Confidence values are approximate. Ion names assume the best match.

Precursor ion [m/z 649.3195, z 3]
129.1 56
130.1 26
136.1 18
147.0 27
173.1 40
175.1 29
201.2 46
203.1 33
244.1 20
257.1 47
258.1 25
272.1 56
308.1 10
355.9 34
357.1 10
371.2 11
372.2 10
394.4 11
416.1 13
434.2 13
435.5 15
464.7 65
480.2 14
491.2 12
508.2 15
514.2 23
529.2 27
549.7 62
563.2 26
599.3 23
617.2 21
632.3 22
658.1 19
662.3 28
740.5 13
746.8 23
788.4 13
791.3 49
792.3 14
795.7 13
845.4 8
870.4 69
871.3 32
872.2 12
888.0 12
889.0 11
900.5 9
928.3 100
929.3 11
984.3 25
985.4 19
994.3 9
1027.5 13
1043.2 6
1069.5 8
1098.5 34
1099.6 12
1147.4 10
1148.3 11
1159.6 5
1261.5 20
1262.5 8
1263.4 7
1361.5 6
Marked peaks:
* 870.4 = y7
* 129.1 = b2
* 257.1 = b3
* 355.9 = b4
* 871.3 = y7 isotope
* 175.1 = y1
* 529.2 = y4
* 984.3 = y8
* 746.8 = y12 2+
* 1261.5 = y10
* 985.4 = y8 isotope
* 658.1 = y5
* 136.1 = immonium Y
* 795.7 = y13 2+
* 357.1 = b4 isotope
* 1147.4 = y9
* 900.5 = y15-H2O 2+
* 1262.5 = y10 isotope
* 845.4 = y14 2+
Ranking:
1. AGQVVMVNYNPDEPKER, 0.99
Theoretical neutral mass: 1944.9364 Da | Error: +0.2 ppm | Explained intensity: 32% | Bond coverage: 11 of 16 | Source protein: E3 ubiquitin-protein ligase UHRF (XELAEV_18006024mg, A0A974E0E3) | Organism: Xenopus laevis | Order not fixed by the main ion series: A1-G2, M6-V7, P11-D12, P14-E16

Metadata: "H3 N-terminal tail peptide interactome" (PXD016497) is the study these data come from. The sample was taken from Xenopus laevis. The sample: material: egg extract; extract: biotinylated H3.3 N-terminal tail peptide pull-down, streptavidin beads. Digestion was done with trypsin. The instrument in this experiment was Orbitrap Fusion; ions were fragmented by HCD. Expect fragment mass errors of up to 0.5 m/z.